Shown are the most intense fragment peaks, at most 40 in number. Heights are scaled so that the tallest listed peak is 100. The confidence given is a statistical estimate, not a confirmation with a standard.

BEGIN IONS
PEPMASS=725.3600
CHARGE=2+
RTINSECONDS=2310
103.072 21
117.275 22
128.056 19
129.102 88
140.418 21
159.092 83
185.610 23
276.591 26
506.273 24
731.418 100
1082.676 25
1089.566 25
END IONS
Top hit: SSWSEAAPKPFSR, probability 0.90
Formula: C65H96N18O20 | Theoretical neutral mass: 1448.7048 Da | Share of listed intensity explained: 49% | Bond coverage: 3 of 12 | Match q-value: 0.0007 | Source protein: Sodium/nucleoside cotransporter 1 (SLC28A1, O00337) | Position in protein: 49-61 | Taxon: Homo sapiens | Observed mass: 1448.705 Da | Order not shown by the fragments: S1-W3, S4-A7, P8-K9, P10-R13
Matched peaks:
ion	m/z
y4	506.273
y6 +PK	731.418
y10	1089.566
imm(W)	159.092

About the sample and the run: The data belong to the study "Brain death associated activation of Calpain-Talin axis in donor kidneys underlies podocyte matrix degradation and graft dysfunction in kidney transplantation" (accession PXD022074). Source organism: Homo sapiens. Sample details: run type: fraction series; material: kidney cortex biopsy, pooled; fraction: gel slice 05. The proteins were cleaved with trypsin. These spectra were measured on Q Exactive HF.